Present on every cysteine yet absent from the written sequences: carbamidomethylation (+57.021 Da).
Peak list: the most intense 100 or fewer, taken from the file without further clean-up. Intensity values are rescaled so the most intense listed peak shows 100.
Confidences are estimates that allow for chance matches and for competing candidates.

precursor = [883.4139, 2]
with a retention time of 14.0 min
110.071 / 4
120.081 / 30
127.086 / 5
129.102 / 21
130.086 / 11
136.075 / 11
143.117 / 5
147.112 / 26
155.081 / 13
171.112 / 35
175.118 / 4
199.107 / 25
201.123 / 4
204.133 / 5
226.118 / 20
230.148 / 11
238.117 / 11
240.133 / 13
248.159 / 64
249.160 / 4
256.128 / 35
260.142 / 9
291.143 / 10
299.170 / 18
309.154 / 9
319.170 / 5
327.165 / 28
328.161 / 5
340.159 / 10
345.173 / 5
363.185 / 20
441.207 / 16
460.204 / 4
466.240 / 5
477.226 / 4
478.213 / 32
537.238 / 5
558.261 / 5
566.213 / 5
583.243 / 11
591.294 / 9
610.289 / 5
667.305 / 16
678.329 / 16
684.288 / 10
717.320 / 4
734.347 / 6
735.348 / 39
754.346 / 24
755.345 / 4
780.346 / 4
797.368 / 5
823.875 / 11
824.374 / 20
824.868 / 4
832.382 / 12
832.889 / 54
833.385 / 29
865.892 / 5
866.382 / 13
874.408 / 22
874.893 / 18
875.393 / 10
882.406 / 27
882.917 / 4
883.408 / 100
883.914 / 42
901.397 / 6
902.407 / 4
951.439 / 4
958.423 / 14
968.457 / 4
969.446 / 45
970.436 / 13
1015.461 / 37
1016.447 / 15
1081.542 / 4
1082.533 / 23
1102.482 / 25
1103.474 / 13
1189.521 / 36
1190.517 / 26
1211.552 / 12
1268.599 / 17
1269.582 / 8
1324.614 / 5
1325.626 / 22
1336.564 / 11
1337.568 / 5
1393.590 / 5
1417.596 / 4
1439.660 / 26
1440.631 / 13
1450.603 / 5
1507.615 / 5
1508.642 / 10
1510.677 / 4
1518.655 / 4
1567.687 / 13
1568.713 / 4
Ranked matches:
1. TPGANGGELSFGSIDN[Deamidated]TK, confident
Elemental formula: C74H116N20O30; Monoisotopic mass: 1764.8166 Da; Precursor mass error: -1.9 ppm; Intensity explained: 66%; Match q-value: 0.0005; From protein: Cathepsin D (ctsD, O76856); Species: Dictyostelium discoideum; Residues whose order the peaks leave open: G7-E8, S10-F11
Assignments: 147.112 -> y1 | 248.159 -> y2 | 363.185 -> y3 | 478.213 -> y4 | 591.294 -> y5 | 678.329 -> y6 | 735.348 -> y7 | 969.446 -> y9 | 1082.533 -> y10 | 1268.599 -> y12 | 1325.626 -> y13 | 1439.660 -> y14 | 1510.677 -> y15 | 832.889 -> y17++ | 199.107 -> b2 | 256.128 -> b3 | 327.165 -> b4 | 441.207 -> b5 | 684.288 -> b8 | 797.368 -> b9 | 1518.655 -> b16 | 129.102 -> y1-H2O | 130.086 -> y1-NH3 | 230.148 -> y2-H2O | 345.173 -> y3-H2O | 460.204 -> y4-H2O | 951.439 -> y9-H2O | 823.875 -> y17-H2O++ | 824.374 -> y17-NH3++ | 238.117 -> b3-H2O | 309.154 -> b4-H2O | 537.238 -> b7-H2O | 780.346 -> b9-NH3 | 171.112 -> a2 | 299.170 -> a4 | 874.408 -> precursor-H2O++ | 874.893 -> precursor-NH3++ | 883.408 -> precursor++ | 127.086 -> internal-PG-CO | 155.081 -> internal-PG | 201.123 -> internal-LS | 226.118 -> internal-PGA | 340.159 -> internal-PGAN | 120.081 -> imm(F) | 249.160 -> y2 iso1 | 833.385 -> y17++ iso1 | 875.393 -> precursor-NH3++ iso1 | 883.914 -> precursor++ iso1

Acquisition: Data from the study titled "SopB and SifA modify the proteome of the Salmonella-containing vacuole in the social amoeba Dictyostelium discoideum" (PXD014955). Organisms in this study: Dictyostelium discoideum and Salmonella enterica subsp. enterica serovar Typhimurium str. 14028S. Sample details: fraction: gel slice 6. Digestion enzyme: trypsin. The mass spectrometer used was Q Exactive, with HCD as the fragmentation method.